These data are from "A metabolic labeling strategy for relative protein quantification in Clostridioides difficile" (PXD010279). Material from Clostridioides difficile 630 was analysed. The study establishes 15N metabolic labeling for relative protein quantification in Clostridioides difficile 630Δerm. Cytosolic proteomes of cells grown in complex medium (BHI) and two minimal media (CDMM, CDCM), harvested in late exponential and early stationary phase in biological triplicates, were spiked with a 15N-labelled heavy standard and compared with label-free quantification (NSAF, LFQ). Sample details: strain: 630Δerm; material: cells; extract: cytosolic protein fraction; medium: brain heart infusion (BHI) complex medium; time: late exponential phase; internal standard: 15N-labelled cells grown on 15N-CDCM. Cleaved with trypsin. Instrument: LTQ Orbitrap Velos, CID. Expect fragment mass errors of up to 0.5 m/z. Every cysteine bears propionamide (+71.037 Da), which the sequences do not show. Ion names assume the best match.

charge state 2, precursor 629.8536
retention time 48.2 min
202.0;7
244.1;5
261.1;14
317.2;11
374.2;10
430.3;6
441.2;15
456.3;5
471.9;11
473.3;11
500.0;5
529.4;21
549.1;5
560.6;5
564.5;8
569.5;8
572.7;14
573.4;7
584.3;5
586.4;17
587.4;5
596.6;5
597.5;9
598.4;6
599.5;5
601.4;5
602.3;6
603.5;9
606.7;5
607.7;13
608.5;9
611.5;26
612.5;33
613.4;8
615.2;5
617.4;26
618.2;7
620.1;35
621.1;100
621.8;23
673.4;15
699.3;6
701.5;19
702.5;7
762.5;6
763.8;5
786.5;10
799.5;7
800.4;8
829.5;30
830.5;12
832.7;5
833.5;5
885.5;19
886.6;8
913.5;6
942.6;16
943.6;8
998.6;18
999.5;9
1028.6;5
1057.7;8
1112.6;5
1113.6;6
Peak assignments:
261.1  y2
374.2  y3
473.3  y4
586.4  y5
701.5  y6
829.5  y7
942.6  y8
471.9  y8^2
1057.7  y9
529.4  y9^2
202.0  b2
317.2  b3
430.3  b4
673.4  b6
786.5  b7
885.5  b8
998.6  b9
1112.6  b10
244.1  y2-NH3
456.3  y4-NH3
569.5  y5-NH3
621.1  precursor-H2O^2
621.8  precursor-NH3^2
587.4  y5 13C
702.5  y6 13C
830.5  y7 13C
886.6  b8 13C
943.6  y8 13C
999.5  b9 13C
Peptide: NSDIKDIVINK
Match confidence: confident, 99%
Modified residues: none | Elemental formula: C54H95N15O19 | Calculated mass: 1257.6929 Da | Cleavages seen: 9 of 10 | Protein match: Uncharacterized protein (CD630_27160, Q183F1) | Position in protein: 349-359 | Organism: Clostridioides difficile | Stretches of unproven order: N1-S2